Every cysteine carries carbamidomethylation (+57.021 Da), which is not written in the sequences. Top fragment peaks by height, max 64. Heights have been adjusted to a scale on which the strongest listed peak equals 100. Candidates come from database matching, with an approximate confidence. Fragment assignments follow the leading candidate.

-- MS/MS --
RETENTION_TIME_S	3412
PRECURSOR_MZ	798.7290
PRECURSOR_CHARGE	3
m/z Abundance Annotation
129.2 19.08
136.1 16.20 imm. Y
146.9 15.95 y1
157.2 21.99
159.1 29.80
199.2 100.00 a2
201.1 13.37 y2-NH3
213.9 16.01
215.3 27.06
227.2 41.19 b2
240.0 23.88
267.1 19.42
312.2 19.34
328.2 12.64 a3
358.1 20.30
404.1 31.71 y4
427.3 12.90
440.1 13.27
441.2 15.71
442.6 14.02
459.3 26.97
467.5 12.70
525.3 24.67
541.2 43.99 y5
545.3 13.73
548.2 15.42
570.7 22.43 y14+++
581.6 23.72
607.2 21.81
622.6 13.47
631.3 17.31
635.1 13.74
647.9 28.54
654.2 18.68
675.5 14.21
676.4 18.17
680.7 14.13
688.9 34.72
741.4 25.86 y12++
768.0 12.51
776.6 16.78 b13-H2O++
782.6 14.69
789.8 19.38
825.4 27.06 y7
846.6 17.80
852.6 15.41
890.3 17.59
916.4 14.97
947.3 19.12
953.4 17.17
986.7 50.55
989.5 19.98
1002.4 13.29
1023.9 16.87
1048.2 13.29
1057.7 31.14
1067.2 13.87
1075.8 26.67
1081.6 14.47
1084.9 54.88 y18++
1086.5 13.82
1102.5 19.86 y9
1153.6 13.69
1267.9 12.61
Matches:
#1 IIEDTLVEHELNYHFHEGAK, strong
Calculated mass: 2393.1652 Da; Precursor error: -0.0 ppm; Explained intensity: 32%; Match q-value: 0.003

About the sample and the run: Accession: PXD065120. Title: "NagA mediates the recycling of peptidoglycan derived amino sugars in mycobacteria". Derived from Mycolicibacterium smegmatis. Recorded for this sample: material: whole cells; medium: Middlebrook 7H9; time: mid-exponential phase (OD600 0.8); genotype: nagA deletion mutant. The digesting enzyme was trypsin. Instrument of acquisition: Orbitrap Fusion. Fragment tolerance: 0.5 m/z.